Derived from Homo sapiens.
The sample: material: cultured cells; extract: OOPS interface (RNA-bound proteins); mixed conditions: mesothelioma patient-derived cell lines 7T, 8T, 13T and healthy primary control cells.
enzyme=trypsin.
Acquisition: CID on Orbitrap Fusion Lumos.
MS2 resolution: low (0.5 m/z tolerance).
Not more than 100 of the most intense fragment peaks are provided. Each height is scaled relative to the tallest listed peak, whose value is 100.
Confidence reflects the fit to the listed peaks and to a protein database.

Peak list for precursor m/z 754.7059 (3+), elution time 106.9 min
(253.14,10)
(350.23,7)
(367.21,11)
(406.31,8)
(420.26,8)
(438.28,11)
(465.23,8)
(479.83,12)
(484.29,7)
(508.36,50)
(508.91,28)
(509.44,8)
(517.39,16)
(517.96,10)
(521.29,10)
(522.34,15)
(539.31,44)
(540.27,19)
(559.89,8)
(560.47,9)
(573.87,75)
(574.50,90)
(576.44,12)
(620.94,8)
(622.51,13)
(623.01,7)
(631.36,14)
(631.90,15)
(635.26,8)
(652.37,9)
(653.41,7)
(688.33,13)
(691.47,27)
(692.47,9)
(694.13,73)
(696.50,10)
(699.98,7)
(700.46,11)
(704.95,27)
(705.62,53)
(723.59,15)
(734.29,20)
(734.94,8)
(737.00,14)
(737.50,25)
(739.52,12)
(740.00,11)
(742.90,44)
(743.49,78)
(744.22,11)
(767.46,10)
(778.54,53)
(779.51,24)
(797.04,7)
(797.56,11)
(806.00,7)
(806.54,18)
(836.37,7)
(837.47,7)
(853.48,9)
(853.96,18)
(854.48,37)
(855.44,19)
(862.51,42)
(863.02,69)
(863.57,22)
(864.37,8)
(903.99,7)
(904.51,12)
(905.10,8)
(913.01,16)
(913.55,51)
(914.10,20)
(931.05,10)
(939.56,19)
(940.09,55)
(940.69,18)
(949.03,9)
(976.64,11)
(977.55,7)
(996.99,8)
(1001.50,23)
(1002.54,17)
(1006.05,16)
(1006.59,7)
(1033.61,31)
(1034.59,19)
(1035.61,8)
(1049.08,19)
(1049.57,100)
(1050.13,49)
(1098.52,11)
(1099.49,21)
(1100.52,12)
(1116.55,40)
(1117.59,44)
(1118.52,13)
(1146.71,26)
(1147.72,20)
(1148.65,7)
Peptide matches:
- (tmtpro)-TGLDSPTGIDFSDITANSF (0.99)
Modified residues: a TMTpro tag on the N-terminus
Precursor mass error: -2.9 ppm
Backbone bonds with an ion: 16 of 18
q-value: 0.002
From protein: Fibronectin (FN1, P02751)
Protein positions: 1447-1465
Species: Homo sapiens
Neutral mass: 2261.096 Da
Cleavage: one end was not made by the enzyme
Residues the ladder does not order: G2-L3, P6-T7
Fragment assignments:
| m/z | ion |
|---|---|
| 253.14 | y_2 |
| 367.21 | y_3 |
| 438.28 | y_4 |
| 539.31 | y_5 |
| 652.37 | y_6 |
| 767.46 | y_7 |
| 854.48 | y_8 |
| 1001.50 | y_9 |
| 1116.55 | y_10 |
| 406.31 | b_1 |
| 576.44 | b_3 |
| 691.47 | b_4 |
| 778.54 | b_5 |
| 976.64 | b_7 |
| 1033.61 | b_8 |
| 1146.71 | b_9 |
| 573.87 | b_9++ |
| 631.36 | b_10++ |
| 704.95 | b_11++ |
| 806.00 | b_13++ |
| 862.51 | b_14++ |
| 913.01 | b_15++ |
| 1049.08 | b_18++ |
| 350.23 | y_3-NH3 |
| 420.26 | y_4-H2O |
| 521.29 | y_5-H2O |
| 836.37 | y_8-H2O |
| 622.51 | b_10-H2O++ |
| 797.04 | b_13-H2O++ |
| 903.99 | b_15-H2O++ |
| 540.27 | y_5 isotope |
| 692.47 | b_4 isotope |
| 779.51 | b_5 isotope |
| 855.44 | y_8 isotope |
| 977.55 | b_7 isotope |
| 1002.54 | y_9 isotope |
| 1034.59 | b_8 isotope |
| 1147.72 | b_9 isotope |